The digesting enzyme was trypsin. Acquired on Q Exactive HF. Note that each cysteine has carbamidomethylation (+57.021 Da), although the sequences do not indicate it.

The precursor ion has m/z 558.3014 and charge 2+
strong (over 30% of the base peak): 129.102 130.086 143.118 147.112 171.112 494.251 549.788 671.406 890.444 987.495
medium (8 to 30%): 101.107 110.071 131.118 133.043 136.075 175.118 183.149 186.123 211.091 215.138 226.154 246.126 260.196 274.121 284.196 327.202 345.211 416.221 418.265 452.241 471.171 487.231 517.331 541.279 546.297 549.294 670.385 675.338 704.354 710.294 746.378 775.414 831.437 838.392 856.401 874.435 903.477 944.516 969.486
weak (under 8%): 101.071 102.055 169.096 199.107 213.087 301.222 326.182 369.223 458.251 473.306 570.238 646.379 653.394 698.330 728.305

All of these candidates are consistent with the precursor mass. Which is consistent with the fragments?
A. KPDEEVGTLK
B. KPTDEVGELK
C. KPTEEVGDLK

KPDEEVGTLK, listed as A. Ion matches (b and y): 13 for A, 9 for B and 9 for C.

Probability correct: 99%
Peak labels: 101.107: a1; 102.055: imm. E; 129.102: y1-18; 130.086: y1-17; 147.112: y1; 226.154: b2; 260.196: y2; 418.265: y4; 471.171: internal PDEE; 494.251: y9^2+; 517.331: y5; 549.294: prec-18^2+; 549.788: prec-17^2+; 570.238: internal PDEEV; 646.379: y6; 698.330: b6; 775.414: y7; 838.392: b8-18; 856.401: b8; 890.444: y8; 969.486: b9; 987.495: y9
Likely interfering peptide: AVLCPTKPTK, charge 2, m/z 557.82; its peaks: 171.112: b2; 284.196: b3; 345.211: y3; 473.306: y4; 541.279: b5; 671.406: y6; 831.437: y7; 944.516: y8